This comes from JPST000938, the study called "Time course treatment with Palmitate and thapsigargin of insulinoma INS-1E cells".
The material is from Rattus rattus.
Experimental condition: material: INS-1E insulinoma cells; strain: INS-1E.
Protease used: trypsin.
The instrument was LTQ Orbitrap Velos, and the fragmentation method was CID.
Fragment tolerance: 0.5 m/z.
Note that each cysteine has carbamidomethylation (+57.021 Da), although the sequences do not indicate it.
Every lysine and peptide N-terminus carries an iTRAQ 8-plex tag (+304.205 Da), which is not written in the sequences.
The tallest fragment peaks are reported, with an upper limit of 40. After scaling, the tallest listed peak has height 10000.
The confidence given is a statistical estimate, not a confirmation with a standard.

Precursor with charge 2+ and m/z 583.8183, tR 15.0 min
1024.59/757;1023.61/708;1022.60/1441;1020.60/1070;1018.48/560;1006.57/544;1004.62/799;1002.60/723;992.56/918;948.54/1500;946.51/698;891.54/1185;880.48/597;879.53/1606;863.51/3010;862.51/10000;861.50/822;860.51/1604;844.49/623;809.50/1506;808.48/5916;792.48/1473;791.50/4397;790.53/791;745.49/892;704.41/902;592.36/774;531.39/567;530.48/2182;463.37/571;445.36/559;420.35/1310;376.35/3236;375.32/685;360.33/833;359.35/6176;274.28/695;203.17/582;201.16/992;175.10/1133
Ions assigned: 175.10 y(1) +R | 359.35 y(3) +AL | 704.41 y(6) +ETD | 791.50 y(7) +S | 376.35 b(1) +A | 463.37 b(2) +S | 592.36 b(3) +E | 808.48 b(5) +TD | 879.53 b(6) +A | 992.56 b(7) +L | 445.36 b(2)-H2O | 790.53 b(5)-H2O | 360.33 y(3) isotope | 792.48 y(7) isotope | 809.50 b(5) isotope | 880.48 b(6) isotope
Peptide: ASETDALR
Assignment confidence: confident
Theoretical neutral mass: 1165.6246 Da | Error: -2.2 ppm | Backbone bonds with an ion: 6 of 7 | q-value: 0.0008 | Observed mass: 1165.622 Da | Order not shown by the fragments: T4-D5